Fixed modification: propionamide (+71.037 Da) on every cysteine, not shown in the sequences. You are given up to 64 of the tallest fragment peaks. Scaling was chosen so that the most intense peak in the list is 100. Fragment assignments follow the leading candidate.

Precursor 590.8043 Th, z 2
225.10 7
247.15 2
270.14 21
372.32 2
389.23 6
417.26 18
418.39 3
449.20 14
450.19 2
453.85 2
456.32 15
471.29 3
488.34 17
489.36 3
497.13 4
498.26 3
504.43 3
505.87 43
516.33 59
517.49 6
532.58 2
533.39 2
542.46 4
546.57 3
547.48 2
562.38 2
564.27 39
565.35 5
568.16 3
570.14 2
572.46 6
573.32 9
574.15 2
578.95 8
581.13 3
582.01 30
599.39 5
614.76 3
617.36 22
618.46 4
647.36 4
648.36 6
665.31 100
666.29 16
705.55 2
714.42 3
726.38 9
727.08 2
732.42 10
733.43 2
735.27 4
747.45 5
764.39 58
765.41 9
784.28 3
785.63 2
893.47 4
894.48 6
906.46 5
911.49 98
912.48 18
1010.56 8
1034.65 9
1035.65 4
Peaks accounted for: b3 at 270.14, a4 at 389.23, b4 at 417.26, b4 iso1 at 418.39, y3 at 449.20, y3 iso1 at 450.19, y7 2+ at 456.32, a5 at 488.34, y8 2+ at 505.87, b5 at 516.33, b5 iso1 at 517.49, y9 2+ at 562.38, y4 at 564.27, y4 iso1 at 565.35, precursor-H2O 2+ at 582.01, b6-H2O at 599.39, b6 at 617.36, b6 iso1 at 618.46, y5-H2O at 647.36, y5-NH3 at 648.36, y5 at 665.31, y5 iso1 at 666.29, b7-H2O at 714.42, b7 at 732.42, b7 iso1 at 733.43, y6-NH3 at 747.45, y6 at 764.39, y6 iso1 at 765.41, y7-H2O at 893.47, y7-NH3 at 894.48, b8 at 906.46, y7 at 911.49, y7 iso1 at 912.48, y8 at 1010.56, b9 at 1034.65, b9 iso1 at 1035.65
Plausible peptides:
* GLVFVTDCQK | confident
Chemical formula: C52H85N13O16S
Calculated mass: 1179.5958 Da
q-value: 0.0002
Measured neutral mass: 1179.594 Da
Order taken from the database: none

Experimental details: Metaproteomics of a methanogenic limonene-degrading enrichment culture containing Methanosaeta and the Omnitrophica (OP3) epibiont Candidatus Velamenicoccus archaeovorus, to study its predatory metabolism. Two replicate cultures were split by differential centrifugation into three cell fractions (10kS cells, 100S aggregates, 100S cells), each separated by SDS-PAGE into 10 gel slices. Recorded for this sample: run type: fraction series; organism: Methanosaeta and Candidatus Velamenicoccus archaeovorus (enrichment culture); material: cells; medium: methanogenic medium with limonene as carbon source; extract: 10 000 S pellet (10kS cells); fraction: gel slice 02. The protease here was trypsin. Mass spectrometer: LTQ Orbitrap Velos. Fragmentation method: CID. Fragment masses are of low resolution, good to about 0.5 m/z.